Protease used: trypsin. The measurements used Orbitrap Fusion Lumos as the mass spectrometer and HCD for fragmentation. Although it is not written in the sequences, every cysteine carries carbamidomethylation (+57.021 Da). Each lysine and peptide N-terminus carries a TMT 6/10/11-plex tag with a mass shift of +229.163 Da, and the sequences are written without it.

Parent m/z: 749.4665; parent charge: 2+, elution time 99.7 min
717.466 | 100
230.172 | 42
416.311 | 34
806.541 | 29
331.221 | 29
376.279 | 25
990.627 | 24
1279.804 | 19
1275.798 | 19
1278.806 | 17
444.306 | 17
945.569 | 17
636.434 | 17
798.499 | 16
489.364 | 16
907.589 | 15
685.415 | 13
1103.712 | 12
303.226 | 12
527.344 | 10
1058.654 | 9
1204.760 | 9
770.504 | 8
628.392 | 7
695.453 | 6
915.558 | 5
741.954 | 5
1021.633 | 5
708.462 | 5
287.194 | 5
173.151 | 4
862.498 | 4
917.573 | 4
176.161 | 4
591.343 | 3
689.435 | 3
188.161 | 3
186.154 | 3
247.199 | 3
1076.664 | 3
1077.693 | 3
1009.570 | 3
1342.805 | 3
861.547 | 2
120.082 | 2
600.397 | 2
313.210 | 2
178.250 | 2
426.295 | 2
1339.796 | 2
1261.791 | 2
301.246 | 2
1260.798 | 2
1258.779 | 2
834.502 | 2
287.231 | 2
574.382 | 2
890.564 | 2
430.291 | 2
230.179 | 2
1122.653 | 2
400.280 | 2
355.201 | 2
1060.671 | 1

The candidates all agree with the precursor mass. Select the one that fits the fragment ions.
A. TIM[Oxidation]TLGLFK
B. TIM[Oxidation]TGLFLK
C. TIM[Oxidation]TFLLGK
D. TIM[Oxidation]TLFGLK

Option B: TIM[Oxidation]TGLFLK. Per candidate, the matched b and y ions number 9 for A, 11 for B, 7 for C and 9 for D.

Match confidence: 0.99
Peak identities: imm(F) = 120.082, cleaved tag = 230.172, a1 = 303.226, b1 = 331.221, y1 = 376.279, a2 = 416.311, b2-H2O = 426.295, b2 = 444.306, y2 = 489.364, b3-CH4SO = 527.344, b3 = 591.343, b4-CH4SO = 628.392, y3 = 636.434, b5-CH4SO = 685.415, p-CH4SO²⁺ = 717.466, b6-CH4SO = 798.499, y5 = 806.541, a6 = 834.502, b6 = 862.498, y6-NH3 = 890.564, y6 = 907.589, b7-CH4SO = 945.569, y7-CH4SO = 990.627, b7 = 1009.570, b8-CH4SO = 1058.654, y8-CH4SO = 1103.712, b8 = 1122.653